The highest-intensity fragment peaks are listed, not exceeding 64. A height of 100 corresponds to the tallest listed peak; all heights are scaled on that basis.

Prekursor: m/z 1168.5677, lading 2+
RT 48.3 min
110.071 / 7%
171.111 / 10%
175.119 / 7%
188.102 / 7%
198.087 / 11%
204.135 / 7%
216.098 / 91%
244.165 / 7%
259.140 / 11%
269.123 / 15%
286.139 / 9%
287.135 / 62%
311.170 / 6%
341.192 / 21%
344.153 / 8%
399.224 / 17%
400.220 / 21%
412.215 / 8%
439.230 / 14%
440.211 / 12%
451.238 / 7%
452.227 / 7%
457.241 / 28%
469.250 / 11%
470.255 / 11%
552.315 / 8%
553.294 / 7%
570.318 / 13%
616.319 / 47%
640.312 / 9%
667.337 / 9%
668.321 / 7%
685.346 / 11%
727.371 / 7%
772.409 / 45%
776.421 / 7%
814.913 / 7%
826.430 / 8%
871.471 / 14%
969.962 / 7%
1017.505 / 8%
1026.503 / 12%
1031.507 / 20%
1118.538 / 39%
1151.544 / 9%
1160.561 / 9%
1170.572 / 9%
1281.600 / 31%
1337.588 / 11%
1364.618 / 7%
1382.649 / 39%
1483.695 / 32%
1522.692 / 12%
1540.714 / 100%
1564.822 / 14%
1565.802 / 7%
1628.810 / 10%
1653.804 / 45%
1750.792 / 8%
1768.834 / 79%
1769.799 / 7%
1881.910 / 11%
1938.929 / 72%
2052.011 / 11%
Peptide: AVTGYTDPYTGEQISLFQAM[+15.9949]K [60%]
Identified fragments: 640.312 -> y_5, 1628.810 -> y_14, 814.913 -> y_14^2, 171.111 -> b_2, 311.170 -> b_4-H2O, 244.165 -> a_3

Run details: Sample origin: Bos taurus. The sample: strain: Holstein; material: rumen epithelium. Digest: trypsin. The peptide ions were fragmented by HCD; the mass spectrometer was Q Exactive HF.